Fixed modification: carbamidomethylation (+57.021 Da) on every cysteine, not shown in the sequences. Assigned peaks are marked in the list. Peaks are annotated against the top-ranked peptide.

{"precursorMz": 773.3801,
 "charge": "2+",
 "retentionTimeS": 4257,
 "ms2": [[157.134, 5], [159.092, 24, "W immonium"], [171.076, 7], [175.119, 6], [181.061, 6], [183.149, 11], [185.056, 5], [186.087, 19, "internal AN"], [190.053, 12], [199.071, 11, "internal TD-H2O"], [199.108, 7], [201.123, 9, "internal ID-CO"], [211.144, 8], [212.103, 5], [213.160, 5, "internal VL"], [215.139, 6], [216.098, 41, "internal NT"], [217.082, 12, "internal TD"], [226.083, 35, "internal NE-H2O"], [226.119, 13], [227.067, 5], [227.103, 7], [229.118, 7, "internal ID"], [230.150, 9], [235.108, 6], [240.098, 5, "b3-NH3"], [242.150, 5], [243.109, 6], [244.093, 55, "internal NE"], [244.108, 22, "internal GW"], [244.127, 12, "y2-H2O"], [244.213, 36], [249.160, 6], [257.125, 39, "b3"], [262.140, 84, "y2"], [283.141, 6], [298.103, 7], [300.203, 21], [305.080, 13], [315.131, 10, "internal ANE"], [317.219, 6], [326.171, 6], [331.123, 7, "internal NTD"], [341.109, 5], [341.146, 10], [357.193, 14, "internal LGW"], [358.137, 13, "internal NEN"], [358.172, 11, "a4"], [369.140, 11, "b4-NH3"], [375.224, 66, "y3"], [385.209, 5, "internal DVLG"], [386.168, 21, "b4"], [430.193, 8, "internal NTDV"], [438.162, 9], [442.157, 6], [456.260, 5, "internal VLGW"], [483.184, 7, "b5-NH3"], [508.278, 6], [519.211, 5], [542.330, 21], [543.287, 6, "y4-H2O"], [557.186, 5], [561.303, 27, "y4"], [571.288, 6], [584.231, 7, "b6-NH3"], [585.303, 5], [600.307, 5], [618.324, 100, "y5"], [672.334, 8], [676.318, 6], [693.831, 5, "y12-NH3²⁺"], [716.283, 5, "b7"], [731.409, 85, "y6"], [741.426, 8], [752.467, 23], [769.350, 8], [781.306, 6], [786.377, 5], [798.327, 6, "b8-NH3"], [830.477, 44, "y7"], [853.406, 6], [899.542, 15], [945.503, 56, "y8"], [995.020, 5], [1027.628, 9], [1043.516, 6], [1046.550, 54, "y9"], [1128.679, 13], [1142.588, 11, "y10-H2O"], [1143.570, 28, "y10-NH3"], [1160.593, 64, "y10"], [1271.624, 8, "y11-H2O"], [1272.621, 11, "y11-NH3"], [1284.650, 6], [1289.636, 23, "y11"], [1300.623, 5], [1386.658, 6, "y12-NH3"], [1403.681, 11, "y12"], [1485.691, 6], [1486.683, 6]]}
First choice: AANENTDVLGWIDK (confidence 99%)
PTMs: none
Monoisotopic mass: 1544.7471 Da
Backbone bonds with an ion: 11 of 13
Neutral mass: 1544.746 Da

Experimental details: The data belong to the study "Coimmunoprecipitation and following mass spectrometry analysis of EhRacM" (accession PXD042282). Source species: Entamoeba histolytica HM-1:IMSS. The sample: strain: HM-1:IMSS; material: trophozoites; genotype: HA-EhRacM overexpression; treatment: DSP crosslinking; medium: BIS medium; extract: anti-HA co-immunoprecipitation eluate. Peptides were produced with trypsin as the protease. MS used: Orbitrap Fusion Lumos.